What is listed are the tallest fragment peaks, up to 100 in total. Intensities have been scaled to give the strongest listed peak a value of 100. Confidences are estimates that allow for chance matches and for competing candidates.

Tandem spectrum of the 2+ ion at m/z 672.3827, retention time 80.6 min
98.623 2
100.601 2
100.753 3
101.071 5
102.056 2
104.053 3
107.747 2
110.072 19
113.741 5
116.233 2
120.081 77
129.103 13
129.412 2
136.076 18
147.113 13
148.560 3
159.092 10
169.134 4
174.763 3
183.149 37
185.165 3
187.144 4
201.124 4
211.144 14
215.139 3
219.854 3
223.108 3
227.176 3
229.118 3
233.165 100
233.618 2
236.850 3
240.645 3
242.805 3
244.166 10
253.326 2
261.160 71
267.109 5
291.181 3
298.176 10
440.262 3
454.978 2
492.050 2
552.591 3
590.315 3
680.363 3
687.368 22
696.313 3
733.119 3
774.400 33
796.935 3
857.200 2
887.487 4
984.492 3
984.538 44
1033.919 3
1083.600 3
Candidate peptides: {"FIVPISPLGDASK": "confident, 99%"}
Precursor mass error: +0.9 ppm
Explained intensity: 73%
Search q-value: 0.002
Measured neutral mass: 1342.751 Da
Termini: one end was not made by the enzyme
Labelled peaks: 147.113 y1, 590.315 y6, 687.368 y7, 774.400 y8, 887.487 y9, 984.538 y10, 1083.600 y11, 261.160 b2, 129.103 y1-H2O, 233.165 a2, 183.149 int(PI-CO), 201.124 int(IS), 211.144 int(PI), 298.176 int(PIS), 120.081 imm F

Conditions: Proteolytic enzyme: trypsin. Mass spectrometer used: Q Exactive.